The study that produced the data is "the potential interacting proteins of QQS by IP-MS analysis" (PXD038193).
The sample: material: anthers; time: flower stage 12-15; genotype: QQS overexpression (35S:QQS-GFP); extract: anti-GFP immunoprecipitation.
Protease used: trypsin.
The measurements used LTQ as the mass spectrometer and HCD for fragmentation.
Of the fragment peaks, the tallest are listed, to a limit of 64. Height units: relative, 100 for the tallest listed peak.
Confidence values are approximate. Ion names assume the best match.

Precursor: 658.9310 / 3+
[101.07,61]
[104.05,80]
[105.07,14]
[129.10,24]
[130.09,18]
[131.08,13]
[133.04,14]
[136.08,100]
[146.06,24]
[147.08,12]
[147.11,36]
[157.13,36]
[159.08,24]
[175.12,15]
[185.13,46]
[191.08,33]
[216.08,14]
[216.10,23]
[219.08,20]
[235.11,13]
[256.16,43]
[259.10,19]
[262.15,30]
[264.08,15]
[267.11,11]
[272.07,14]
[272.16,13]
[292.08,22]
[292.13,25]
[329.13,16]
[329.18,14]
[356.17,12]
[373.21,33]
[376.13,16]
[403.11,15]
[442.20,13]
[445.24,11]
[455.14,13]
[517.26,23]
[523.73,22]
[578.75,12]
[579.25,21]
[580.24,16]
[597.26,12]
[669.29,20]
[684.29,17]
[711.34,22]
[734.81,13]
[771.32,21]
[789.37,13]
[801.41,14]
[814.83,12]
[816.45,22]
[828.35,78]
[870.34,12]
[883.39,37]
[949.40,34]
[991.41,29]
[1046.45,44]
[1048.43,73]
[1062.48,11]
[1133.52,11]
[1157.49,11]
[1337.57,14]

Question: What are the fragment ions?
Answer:
| m/z | ion |
|---|---|
| 147.11 | y1 |
| 373.21 | y3 |
| 517.26 | y5 |
| 711.34 | y7 |
| 356.17 | y7++ |
| 883.39 | y9 |
| 442.20 | y9++ |
| 1046.45 | y10 |
| 523.73 | y10++ |
| 1337.57 | y12 |
| 669.29 | y12++ |
| 734.81 | y13++ |
| 814.83 | y14++ |
| 219.08 | b2 |
| 129.10 | y1-H2O |
| 130.09 | y1-NH3 |
| 578.75 | y11-H2O++ |
| 579.25 | y11-NH3++ |
| 870.34 | y15-NH3++ |
| 329.13 | b3-H2O |
| 191.08 | a2 |
| 376.13 | internal-SQC[+57.0215] |
| 455.14 | internal-C[+57.0215]MY |
| 101.07 | Imm-Q |
| 104.05 | Imm-M |
| 133.04 | Imm-C(cam) |
| 136.08 | Imm-Y |

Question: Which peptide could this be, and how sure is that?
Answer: MSQC[+57.0215]MYQYGDGHGSPEK (0.99)

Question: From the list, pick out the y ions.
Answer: y1, y3, y5, y7, y9, y10, y12, y13 and y14.

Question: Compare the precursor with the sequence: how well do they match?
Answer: Taking 658.9308 as the calculated m/z, the error equals +0.3 ppm.